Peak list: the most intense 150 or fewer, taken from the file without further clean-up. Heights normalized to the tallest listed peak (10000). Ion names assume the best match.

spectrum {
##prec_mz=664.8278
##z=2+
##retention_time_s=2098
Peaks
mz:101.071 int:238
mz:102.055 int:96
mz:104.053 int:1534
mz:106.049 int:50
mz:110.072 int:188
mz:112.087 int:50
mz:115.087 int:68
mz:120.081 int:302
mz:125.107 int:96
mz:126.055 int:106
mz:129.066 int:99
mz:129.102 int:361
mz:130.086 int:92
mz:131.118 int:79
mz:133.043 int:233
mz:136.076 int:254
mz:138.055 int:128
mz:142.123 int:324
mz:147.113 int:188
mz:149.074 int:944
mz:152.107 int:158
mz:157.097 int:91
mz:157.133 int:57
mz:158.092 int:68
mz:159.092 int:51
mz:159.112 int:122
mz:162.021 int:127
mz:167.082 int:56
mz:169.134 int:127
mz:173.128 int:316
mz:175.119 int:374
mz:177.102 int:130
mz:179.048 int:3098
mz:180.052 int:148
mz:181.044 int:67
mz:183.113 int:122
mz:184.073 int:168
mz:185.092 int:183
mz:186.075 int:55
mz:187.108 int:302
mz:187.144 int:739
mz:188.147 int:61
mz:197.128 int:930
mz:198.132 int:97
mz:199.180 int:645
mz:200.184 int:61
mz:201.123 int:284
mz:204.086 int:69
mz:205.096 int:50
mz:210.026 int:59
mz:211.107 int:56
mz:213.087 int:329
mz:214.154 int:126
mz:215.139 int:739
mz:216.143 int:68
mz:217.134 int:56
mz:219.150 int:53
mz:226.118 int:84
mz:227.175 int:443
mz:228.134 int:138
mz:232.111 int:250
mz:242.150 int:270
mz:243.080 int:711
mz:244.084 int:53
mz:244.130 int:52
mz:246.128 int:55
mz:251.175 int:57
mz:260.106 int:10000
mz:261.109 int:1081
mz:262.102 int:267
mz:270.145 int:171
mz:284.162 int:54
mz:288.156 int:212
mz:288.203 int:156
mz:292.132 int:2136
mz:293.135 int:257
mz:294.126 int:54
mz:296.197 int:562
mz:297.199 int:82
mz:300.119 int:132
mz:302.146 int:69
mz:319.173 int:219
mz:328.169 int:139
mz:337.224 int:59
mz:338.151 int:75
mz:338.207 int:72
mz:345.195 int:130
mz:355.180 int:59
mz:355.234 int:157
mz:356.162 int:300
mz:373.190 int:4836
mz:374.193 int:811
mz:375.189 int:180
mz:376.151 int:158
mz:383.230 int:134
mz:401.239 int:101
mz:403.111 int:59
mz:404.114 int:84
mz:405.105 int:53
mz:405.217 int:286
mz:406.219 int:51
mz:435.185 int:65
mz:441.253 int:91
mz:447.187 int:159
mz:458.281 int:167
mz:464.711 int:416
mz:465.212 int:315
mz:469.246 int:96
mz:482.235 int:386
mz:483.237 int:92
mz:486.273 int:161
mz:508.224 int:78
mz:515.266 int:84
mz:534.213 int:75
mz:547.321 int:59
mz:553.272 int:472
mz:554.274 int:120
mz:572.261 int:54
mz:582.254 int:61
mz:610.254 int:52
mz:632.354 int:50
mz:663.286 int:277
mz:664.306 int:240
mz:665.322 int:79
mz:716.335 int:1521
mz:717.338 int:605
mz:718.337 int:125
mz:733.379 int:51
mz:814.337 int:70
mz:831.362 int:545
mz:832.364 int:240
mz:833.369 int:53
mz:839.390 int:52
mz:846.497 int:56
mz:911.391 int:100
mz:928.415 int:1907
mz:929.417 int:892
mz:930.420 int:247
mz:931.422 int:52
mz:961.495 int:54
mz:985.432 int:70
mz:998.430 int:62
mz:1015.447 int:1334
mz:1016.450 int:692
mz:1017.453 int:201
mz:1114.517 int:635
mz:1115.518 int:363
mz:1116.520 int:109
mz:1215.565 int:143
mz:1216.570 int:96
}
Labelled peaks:
  175.119 y1 +R
  319.173 y3 +GS
  482.235 y4 +Y
  553.272 y5 +A
  716.335 y6 +Y
  831.362 y7 +D
  928.415 y8 +P
  464.711 y8^2
  1015.447 y9 +S
  508.224 y9^2
  1114.517 y10 +V
  1215.565 y11 +T
  215.139 b2 +LT
  401.239 b4 +VS
  158.092 y1-NH3
  302.146 y3-NH3
  814.337 y7-NH3
  911.391 y8-NH3
  998.430 y9-NH3
  197.128 b2-H2O
  296.197 b3-H2O
  383.230 b4-H2O
  187.144 a2
  270.145 int(TVS-H2O)
  284.162 int(VSP)
  288.156 int(TVS)
  300.119 int(SPD)
  376.151 int(PDY)
  447.187 int(PDYA)
  610.254 int(PDYAY)
  112.087 imm. R-NH3
  136.076 imm. Y
  188.147 a2 13C
  198.132 b2-H2O 13C
  216.143 b2 13C
  297.199 b3-H2O 13C
  465.212 y8^2 13C
  483.237 y4 13C
  554.274 y5 13C
  717.338 y6 13C
  718.337 y6 13C2
  832.364 y7 13C
  833.369 y7 13C2
  929.417 y8 13C
  930.420 y8 13C2
  931.422 y8 13C3
  1016.450 y9 13C
  1017.453 y9 13C2
  1115.518 y10 13C
  1116.520 y10 13C2
  1216.570 y11 13C
Candidates, best first:
1) LTVSPDYAYGSR (0.99)
Modified residues: none
Error: +0.2 ppm
Share of listed intensity explained: 32%
Bond coverage: 10 of 11
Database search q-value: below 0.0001
From protein: Uncharacterized protein (A0AC11EW10)
Observed mass: 1327.641 Da

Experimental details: The biological material was derived from Ovis aries. Recorded for this sample: strain: hair sheep. Digestion enzyme: trypsin. Acquisition was done on Q Exactive Plus.